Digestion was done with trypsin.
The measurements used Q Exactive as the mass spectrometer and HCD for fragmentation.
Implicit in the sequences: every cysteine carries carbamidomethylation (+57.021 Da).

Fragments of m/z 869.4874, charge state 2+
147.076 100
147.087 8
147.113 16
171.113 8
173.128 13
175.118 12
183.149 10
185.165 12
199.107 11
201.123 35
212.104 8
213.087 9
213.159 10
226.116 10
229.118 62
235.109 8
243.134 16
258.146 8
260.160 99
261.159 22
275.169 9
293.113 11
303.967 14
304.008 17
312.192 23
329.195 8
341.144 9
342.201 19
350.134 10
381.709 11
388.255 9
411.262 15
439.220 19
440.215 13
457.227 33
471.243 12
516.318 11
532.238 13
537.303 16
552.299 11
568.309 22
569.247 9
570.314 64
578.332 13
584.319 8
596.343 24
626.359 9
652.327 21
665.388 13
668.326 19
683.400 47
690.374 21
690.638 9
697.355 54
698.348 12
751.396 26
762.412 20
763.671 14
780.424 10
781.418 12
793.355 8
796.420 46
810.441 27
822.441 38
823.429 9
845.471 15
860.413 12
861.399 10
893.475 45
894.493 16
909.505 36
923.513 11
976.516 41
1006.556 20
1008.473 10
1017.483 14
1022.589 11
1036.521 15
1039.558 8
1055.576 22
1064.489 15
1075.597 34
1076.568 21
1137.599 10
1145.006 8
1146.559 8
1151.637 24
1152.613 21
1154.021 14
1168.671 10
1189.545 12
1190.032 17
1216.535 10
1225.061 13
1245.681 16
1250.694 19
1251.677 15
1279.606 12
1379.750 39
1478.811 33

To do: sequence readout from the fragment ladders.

Precursor (2+) at m/z 869.4874: neutral mass 1736.960 Da.

y fragments, read from the C-terminus, starting with one water and one proton (19.018):
y1 147.076: +128.058 = Q
y2 260.160: +113.084 = L/I
y? 1055.576: +795.416 = a gap of unknown composition
y? 1168.671: +113.095 = L/I
MH+ - last y ion: 569.30 = a gap of unknown composition

The b-ion series, read from the N-terminus, with a start of 1.007 (one proton):
b2 229.118: +228.111 = a gap that may be D + L/I, or E + V, or M + P (this step gives no order)
b3 342.201: +113.083 = L/I
b4 457.227: +115.026 = D
b5 570.314: +113.087 = L/I
b6 683.400: +113.086 = L/I
b? 1151.637: +468.237 = a gap of unknown composition
b? 1250.694: +99.057 = V
b? 1379.750: +129.056 = E
b? 1478.811: +99.061 = V
From the last b ion up to MH+ less water: 241.15 = a gap that may be L/I + Q (this step gives no order)

From these steps alone: [228.111 Da]LDLL[468.237 Da]VEVLQ. Any L could be I.

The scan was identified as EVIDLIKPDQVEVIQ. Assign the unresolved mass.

Gap 228.111 -> EV (228.111)
Gap 468.237 -> KPDQ (468.233)
Total: 1736.956 Da calculated, 1736.960 Da from the precursor.

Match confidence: 99%
Assignments: y1+ 147.08, y2+ 260.16, y9+ 1055.58, y10+ 1168.67, b2+ 229.12, b3+ 342.20, b4+ 457.23, b5+ 570.31, b6+ 683.40, b10+ 1151.64, b11+ 1250.69, b12+ 1379.75, b12++ 690.37, b13+ 1478.81, y2-NH3+ 243.13, y4-NH3+ 471.24, b4-H2O+ 439.22, b5-H2O+ 552.30, b6-H2O+ 665.39, b9-NH3+ 1006.56, a2+ 201.12, internal PDQ 341.14, internal PDQV 440.22, internal PDQVEV 668.33